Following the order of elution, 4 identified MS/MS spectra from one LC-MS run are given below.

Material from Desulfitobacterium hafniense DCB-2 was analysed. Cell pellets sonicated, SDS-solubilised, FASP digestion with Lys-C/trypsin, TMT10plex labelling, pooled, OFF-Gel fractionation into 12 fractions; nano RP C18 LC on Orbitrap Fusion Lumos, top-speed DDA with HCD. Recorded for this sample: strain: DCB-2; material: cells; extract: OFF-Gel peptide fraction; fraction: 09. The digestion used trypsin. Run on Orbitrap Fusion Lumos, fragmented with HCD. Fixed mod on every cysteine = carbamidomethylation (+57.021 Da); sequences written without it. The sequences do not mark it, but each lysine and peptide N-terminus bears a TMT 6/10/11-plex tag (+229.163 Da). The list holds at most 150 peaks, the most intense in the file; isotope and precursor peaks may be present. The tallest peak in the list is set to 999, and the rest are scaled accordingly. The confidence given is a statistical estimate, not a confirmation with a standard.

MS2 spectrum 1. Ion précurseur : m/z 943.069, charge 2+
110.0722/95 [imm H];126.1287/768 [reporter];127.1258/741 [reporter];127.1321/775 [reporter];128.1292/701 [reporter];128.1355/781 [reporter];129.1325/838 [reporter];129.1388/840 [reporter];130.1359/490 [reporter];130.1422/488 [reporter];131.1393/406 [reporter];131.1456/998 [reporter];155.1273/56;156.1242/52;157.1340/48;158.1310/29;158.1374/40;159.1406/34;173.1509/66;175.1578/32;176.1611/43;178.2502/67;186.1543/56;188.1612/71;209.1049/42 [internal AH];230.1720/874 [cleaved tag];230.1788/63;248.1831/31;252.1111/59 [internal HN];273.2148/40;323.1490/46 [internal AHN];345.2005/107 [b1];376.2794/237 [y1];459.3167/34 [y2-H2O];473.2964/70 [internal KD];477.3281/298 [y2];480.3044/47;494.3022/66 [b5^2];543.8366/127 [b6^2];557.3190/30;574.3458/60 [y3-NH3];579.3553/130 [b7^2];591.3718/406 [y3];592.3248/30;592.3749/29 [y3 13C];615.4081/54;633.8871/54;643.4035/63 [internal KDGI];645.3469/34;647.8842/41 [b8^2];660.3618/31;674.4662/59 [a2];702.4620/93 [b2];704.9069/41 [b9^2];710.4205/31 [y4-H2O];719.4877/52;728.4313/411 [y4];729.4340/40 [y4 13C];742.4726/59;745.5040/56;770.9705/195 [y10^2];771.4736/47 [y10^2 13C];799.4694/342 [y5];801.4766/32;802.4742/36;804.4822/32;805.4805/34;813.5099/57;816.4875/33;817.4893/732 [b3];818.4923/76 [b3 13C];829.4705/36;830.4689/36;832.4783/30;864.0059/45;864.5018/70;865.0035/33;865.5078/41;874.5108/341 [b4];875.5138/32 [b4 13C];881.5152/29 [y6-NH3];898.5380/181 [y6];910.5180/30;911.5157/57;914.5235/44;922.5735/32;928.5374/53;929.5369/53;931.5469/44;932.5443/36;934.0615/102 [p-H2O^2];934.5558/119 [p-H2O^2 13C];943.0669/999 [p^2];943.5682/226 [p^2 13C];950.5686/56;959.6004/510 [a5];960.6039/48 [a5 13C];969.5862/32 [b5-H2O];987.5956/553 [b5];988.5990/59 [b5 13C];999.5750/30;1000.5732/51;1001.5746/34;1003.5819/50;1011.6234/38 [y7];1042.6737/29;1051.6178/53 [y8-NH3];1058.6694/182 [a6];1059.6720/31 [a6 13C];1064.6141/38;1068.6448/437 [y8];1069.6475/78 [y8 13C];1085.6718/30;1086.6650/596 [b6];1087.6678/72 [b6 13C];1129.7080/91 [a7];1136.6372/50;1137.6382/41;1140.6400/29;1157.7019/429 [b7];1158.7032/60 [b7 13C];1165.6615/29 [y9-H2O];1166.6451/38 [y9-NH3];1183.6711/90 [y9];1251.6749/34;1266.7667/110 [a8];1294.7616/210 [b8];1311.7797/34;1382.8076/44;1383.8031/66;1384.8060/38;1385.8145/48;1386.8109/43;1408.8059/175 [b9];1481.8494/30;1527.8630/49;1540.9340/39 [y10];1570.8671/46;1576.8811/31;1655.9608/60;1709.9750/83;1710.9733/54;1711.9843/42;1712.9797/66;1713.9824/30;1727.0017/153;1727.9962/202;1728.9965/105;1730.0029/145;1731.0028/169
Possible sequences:
1) DKDGIVAHNTK (confidence 99%)

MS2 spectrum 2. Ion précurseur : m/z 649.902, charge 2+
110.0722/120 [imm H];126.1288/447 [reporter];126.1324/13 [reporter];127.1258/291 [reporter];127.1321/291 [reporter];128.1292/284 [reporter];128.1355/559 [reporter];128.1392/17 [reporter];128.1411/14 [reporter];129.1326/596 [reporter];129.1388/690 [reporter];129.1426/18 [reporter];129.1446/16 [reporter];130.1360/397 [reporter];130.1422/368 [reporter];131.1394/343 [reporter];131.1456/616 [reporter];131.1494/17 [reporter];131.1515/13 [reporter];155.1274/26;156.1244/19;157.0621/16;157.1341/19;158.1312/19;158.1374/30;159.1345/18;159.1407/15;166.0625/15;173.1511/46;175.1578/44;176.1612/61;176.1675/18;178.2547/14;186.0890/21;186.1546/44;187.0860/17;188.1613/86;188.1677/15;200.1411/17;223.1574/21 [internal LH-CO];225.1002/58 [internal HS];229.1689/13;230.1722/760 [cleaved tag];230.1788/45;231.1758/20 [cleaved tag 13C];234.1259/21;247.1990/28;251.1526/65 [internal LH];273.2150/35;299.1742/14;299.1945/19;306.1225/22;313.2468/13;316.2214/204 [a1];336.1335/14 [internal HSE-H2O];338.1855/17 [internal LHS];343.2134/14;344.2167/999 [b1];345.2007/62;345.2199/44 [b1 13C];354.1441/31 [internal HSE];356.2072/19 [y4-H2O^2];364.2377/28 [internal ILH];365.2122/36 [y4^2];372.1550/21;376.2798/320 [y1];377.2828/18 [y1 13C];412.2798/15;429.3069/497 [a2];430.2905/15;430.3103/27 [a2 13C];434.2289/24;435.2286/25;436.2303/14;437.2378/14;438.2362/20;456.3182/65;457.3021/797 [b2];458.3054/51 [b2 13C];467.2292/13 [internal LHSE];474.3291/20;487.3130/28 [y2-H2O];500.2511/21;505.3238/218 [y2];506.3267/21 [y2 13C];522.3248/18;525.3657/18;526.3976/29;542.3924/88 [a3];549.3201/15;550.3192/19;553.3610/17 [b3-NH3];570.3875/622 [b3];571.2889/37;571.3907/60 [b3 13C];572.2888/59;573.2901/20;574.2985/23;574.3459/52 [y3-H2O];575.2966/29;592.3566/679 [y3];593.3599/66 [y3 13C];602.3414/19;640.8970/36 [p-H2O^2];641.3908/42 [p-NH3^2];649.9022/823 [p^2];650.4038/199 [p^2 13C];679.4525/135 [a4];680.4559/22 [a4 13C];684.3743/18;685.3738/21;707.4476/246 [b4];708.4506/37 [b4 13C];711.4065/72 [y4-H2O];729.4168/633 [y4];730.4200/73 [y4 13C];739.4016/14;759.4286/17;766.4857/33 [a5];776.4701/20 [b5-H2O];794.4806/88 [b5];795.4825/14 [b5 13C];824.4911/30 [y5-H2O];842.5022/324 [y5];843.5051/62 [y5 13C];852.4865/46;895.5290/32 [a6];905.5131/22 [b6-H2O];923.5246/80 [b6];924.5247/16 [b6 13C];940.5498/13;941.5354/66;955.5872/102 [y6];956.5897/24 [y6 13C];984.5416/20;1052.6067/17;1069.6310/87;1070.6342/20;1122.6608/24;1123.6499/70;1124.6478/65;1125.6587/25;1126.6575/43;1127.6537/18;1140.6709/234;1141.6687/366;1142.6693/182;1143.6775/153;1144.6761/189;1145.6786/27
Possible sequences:
1) NILHSEK (confidence 99%)

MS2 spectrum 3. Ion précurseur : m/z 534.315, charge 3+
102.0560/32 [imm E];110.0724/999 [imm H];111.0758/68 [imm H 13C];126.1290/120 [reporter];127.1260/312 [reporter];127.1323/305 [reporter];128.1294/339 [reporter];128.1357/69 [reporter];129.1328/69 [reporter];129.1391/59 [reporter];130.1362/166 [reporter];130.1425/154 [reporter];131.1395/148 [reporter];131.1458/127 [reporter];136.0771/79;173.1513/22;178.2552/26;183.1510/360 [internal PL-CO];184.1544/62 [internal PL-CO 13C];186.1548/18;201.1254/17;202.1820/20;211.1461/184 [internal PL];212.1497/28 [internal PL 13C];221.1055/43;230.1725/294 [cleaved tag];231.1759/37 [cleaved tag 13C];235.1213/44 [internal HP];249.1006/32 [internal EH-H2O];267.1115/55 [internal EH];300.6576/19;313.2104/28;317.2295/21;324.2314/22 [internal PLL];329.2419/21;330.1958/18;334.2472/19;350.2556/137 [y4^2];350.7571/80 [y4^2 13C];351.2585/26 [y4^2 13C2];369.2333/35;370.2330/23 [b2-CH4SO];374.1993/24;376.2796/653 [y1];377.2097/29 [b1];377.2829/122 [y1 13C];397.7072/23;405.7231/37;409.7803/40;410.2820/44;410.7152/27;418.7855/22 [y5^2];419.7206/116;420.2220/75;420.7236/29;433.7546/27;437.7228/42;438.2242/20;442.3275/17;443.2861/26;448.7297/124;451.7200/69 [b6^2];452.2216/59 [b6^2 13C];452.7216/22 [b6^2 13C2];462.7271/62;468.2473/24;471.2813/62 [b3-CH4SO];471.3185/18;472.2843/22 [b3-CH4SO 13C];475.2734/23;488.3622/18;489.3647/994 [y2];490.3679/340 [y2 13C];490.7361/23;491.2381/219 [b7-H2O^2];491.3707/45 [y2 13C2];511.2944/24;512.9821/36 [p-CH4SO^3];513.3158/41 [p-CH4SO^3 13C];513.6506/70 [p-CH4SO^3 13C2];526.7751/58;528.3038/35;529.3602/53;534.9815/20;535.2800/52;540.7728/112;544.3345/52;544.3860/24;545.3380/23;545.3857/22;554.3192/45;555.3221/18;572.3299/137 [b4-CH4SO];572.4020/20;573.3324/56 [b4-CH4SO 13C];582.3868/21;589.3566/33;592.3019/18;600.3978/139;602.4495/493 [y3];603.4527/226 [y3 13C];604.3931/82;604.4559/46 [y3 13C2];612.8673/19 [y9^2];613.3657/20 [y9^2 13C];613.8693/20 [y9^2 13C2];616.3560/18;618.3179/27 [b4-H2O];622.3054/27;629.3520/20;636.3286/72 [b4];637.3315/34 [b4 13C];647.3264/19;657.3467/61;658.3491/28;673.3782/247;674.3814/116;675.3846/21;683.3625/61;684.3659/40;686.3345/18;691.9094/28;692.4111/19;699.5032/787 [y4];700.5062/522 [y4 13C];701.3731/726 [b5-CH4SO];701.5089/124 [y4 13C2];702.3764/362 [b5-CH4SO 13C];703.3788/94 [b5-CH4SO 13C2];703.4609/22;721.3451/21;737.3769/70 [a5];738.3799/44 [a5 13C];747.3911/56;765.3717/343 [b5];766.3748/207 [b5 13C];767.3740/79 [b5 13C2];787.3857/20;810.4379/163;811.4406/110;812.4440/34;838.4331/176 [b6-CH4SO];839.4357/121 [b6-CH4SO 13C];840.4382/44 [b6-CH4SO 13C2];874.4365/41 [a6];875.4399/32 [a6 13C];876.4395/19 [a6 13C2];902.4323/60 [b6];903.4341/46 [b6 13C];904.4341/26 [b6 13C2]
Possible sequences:
1) M(+15.99)GTTEHPLLK (confidence 99%)

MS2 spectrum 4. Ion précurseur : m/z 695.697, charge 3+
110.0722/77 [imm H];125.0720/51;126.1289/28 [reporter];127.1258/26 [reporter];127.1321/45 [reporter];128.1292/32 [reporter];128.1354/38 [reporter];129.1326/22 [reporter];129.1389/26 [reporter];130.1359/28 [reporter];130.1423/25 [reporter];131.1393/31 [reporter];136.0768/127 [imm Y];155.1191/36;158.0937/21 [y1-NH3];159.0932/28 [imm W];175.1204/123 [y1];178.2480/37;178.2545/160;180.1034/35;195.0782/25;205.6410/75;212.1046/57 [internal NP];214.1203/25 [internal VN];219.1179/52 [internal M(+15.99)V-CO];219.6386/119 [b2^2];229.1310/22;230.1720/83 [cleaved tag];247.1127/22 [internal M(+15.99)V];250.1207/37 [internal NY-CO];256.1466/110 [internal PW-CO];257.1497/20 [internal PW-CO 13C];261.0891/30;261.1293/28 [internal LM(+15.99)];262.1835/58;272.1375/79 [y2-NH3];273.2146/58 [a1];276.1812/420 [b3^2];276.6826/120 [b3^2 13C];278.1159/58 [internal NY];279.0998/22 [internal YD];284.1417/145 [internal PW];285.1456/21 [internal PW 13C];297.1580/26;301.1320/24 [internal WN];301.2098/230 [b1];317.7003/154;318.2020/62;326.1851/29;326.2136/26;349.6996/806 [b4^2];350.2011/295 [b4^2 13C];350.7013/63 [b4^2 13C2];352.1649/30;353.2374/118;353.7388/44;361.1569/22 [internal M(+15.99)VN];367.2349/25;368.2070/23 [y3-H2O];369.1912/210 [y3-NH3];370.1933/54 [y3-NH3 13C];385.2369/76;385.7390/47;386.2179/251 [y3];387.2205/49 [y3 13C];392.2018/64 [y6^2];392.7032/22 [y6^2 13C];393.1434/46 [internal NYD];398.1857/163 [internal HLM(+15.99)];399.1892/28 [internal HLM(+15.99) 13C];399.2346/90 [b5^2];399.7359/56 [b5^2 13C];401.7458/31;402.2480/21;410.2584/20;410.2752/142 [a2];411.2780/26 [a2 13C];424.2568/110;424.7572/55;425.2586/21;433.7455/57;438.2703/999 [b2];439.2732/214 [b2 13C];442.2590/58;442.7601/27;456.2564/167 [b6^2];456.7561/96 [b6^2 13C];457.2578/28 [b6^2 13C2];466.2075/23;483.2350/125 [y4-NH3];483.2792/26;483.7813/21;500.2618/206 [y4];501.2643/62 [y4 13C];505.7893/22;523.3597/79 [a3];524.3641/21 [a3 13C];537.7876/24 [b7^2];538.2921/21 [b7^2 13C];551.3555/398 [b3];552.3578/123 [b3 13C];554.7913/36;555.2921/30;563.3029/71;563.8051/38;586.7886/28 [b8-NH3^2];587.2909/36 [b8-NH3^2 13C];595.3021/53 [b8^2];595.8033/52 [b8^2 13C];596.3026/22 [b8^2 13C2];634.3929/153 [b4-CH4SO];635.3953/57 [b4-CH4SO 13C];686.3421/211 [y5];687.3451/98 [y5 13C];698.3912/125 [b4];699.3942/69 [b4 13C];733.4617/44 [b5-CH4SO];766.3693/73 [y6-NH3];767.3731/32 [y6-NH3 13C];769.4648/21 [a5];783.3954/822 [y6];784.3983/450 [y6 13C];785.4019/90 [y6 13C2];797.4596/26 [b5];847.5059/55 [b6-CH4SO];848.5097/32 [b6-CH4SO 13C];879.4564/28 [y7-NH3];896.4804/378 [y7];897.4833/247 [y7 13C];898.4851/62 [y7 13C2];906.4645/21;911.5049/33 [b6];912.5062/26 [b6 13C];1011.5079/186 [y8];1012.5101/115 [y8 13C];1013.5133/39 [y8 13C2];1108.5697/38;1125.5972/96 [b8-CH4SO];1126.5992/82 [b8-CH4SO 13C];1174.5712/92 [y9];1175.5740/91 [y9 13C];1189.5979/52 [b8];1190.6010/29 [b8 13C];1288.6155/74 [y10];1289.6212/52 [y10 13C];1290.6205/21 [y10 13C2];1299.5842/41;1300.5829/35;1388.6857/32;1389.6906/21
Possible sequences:
1) AHLM(+15.99)VNYDLPWNPNR (confidence 99%)